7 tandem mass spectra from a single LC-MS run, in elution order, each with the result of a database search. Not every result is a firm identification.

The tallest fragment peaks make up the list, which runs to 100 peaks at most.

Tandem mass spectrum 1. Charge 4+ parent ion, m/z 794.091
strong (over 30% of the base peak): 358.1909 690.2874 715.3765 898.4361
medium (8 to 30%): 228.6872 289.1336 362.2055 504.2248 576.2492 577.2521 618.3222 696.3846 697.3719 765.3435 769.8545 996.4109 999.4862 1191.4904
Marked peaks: 289.1336 = internal C[Carbamidomethyl]K, 358.1909 = y7^2, 362.2055 = y3, 504.2248 = internal TC[Carbamidomethyl]KN, 576.2492 = b5, 618.3222 = y6, 690.2874 = b6, 697.3719 = y7-H2O, 715.3765 = y7, 898.4361 = y10-H3PO4, 996.4109 = y10, 999.4862 = y11-H3PO4, 1191.4904 = b11
Candidates, best first:
1) DATC[Carbamidomethyl]KNPTTSDFHTKEDQTGGS[Phospho]PGAQSQK	0.90
Observed mass: 3172.335 Da

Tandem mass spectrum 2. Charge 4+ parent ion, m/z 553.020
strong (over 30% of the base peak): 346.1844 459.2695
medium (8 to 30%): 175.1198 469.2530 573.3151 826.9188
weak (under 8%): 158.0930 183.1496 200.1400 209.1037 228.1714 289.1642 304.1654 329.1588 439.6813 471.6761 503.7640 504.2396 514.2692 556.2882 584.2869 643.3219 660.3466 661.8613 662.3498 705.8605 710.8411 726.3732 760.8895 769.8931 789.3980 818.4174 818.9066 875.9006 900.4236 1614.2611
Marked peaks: 158.0930 = y1-NH3, 175.1198 = y1, 228.1714 = b2, 289.1642 = y2, 329.1588 = y3-NH3, 346.1844 = y3, 459.2695 = y4, 556.2882 = y5-NH3, 573.3151 = y5, 643.3219 = y6-NH3, 660.3466 = y6, 661.8613 = b12-H3PO4^2, 710.8411 = b12^2, 726.3732 = b13-H3PO4^2, 769.8931 = b14-H3PO4^2, 789.3980 = y7, 818.9066 = y14^2, 826.9188 = b15-H3PO4^2, 875.9006 = b15^2
Candidates, best first:
1) KVSEEAS[Phospho]KRPLDESNIGNR	0.75
2) KVS[Phospho]EEASKRPLDESNIGNR	0.25
The fragments leave the site open.
Observed mass: 2208.051 Da

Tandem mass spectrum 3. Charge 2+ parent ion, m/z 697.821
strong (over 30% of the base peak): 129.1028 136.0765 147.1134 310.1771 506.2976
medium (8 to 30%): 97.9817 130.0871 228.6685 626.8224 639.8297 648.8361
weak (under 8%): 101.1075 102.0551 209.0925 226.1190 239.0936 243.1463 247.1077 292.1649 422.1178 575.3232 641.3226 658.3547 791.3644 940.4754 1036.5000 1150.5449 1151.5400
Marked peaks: 101.1075 = a1, 129.1028 = y1-H2O, 130.0871 = y1-NH3, 136.0765 = imm Y, 147.1134 = y1, 226.1190 = b2-NH3, 243.1463 = b2, 292.1649 = y2-H2O, 310.1771 = y2, 506.2976 = y4, 575.3232 = y5-H3PO4, 648.8361 = p-H3PO4^2, 791.3644 = b7-H3PO4, 940.4754 = y8-H3PO4, 1150.5449 = b10-H3PO4, 1151.5400 = b10-H3PO4 isotope
Candidates, best first:
1) KNNTYTS[Phospho]PVYK	0.90
Observed mass: 1393.627 Da

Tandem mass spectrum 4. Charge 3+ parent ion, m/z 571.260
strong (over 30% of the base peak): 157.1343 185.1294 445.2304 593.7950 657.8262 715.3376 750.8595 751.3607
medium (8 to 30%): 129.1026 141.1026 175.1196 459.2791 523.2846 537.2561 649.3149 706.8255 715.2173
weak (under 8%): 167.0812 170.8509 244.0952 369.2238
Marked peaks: 157.1343 = a2, 175.1196 = y1, 185.1294 = b2, 244.0952 = internal ADG, 445.2304 = y7^2, 459.2791 = y3, 523.2846 = b6-H2O, 537.2561 = y9-H3PO4^2, 593.7950 = y10-H3PO4^2, 657.8262 = y12-H3PO4^2, 715.3376 = y13-H3PO4^2, 750.8595 = y14-H3PO4^2, 751.3607 = y14-H3PO4^2 isotope
Candidates, best first:
1) IADGALS[Phospho]DSEVDRQR	0.98
Observed mass: 1710.758 Da

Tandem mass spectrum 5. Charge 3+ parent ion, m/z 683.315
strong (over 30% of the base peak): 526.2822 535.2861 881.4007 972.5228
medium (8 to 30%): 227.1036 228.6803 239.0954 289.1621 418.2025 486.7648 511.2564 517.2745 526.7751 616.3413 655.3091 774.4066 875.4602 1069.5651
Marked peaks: 227.1036 = internal PE, 289.1621 = y2, 418.2025 = y3, 486.7648 = y9^2, 511.2564 = b6-H3PO4, 517.2745 = y4, 526.2822 = y10-H2O^2, 526.7751 = y10-NH3^2, 535.2861 = y10^2, 616.3413 = y5, 655.3091 = b8-H3PO4, 774.4066 = y7, 875.4602 = y8, 881.4007 = b10-H3PO4, 1069.5651 = y10
Candidates, best first:
1) SSAS[Phospho]PVSGPEPPTSAVVENR	0.55
2) S[Phospho]SASPVSGPEPPTSAVVENR	0.25
3) SS[Phospho]ASPVSGPEPPTSAVVENR	0.10
4) SSASPVS[Phospho]GPEPPTSAVVENR	0.05
The fragments leave the site open.
Observed mass: 2046.923 Da

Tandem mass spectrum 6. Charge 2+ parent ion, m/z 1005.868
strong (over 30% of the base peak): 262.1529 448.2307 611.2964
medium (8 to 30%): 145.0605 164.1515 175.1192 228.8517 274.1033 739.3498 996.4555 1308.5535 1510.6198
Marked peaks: 145.0605 = b2, 175.1192 = y1, 262.1529 = y2, 274.1033 = b3, 448.2307 = y3, 611.2964 = y4, 739.3498 = y5, 996.4555 = y7, 1308.5535 = y11-H3PO4, 1510.6198 = y13-H3PO4
Candidates, best first:
1) SGEEDSAS[Phospho]GDEQQYWSR	0.85
2) SGEEDS[Phospho]ASGDEQQYWSR	0.10
The fragments leave the site open.
Observed mass: 2009.721 Da

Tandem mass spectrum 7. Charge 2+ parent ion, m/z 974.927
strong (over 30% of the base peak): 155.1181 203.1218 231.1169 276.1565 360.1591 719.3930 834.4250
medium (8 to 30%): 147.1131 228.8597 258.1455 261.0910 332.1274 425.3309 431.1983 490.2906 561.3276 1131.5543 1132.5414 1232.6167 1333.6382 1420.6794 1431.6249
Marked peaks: 147.1131 = y1, 203.1218 = a2, 231.1169 = b2, 258.1455 = y2-H2O, 261.0910 = internal ME, 276.1565 = y2, 332.1274 = internal MEA, 360.1591 = b3, 431.1983 = b4, 490.2906 = y4, 561.3276 = y5, 719.3930 = y7, 834.4250 = y8, 1131.5543 = y11-H3PO4, 1232.6167 = y12-H3PO4, 1333.6382 = y13-H3PO4, 1420.6794 = y14-H3PO4, 1431.6249 = y13
Candidates, best first:
1) VMEASTTDS[Phospho]LDGTATIEK	0.85
2) VMEASTT[Phospho]DSLDGTATIEK	0.10
The fragments leave the site open.
Observed mass: 1947.839 Da

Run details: organism=Caenorhabditis elegans. Proteins were cut into peptides with trypsin. Instrument and fragmentation method: Q Exactive HF, HCD.